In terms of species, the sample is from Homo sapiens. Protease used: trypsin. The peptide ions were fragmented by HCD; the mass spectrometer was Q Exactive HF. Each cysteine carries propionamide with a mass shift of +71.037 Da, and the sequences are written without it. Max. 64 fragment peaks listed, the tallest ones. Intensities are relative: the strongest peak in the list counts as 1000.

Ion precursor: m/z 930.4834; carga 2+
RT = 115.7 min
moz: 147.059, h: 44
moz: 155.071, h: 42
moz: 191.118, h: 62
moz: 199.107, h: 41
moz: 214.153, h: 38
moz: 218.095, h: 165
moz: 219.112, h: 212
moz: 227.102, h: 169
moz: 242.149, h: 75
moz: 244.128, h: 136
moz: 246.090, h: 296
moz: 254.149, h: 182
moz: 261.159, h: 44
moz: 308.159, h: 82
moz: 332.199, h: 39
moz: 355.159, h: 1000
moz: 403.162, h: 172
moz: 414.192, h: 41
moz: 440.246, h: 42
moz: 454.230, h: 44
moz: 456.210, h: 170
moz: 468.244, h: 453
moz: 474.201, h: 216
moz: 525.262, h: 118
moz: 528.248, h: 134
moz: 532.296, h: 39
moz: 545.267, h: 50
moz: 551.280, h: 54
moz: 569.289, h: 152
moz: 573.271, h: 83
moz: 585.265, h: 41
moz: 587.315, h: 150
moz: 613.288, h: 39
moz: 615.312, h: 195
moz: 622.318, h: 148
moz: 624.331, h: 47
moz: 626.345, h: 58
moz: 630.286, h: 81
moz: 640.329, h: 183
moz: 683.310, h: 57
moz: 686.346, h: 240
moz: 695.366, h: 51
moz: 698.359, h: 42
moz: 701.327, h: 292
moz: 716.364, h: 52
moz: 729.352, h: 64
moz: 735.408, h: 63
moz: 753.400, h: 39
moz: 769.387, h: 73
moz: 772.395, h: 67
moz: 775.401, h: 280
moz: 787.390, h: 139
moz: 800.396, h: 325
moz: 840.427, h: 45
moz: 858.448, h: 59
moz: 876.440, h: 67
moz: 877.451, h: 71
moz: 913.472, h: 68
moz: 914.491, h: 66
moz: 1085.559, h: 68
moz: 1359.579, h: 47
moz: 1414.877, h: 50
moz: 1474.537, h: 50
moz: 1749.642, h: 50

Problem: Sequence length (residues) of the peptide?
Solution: Residue count: 18.

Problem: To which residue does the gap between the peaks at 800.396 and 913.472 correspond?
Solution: The difference is 113.076, which corresponds to leucine or isoleucine (L/I), residue mass 113.084.

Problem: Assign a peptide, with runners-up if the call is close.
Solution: ACLDVGAVIATPEQLFAA (0.99)

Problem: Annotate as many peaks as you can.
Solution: a(2)+ 218.095, b(2)+ 246.090, y(3)+ 308.159, internal PEQ 355.159, internal CLD 403.162, internal TPEQ 456.210, internal PEQL 468.244, b(4)+ 474.201, b(5)+ 573.271, internal PEQLF 615.312, b(6)+ 630.286, b(7)-H2O+ 683.310, internal PEQLFA 686.346, b(7)+ 701.327, a(8)+ 772.395, y(7)+ 775.401, b(8)+ 800.396, y(8)-H2O+ 858.448, y(8)+ 876.440, y(8)+ isotope 877.451, b(9)+ 913.472, b(11)+ 1085.559

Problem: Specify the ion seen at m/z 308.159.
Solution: That's y(3)+ at m/z 308.159, in other words the last 3 residues (FAA), charge 1+.

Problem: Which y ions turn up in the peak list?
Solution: y3, y7 and y8.

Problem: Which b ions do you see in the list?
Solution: b2, b4, b5, b6, b7, b8, b9 and b11.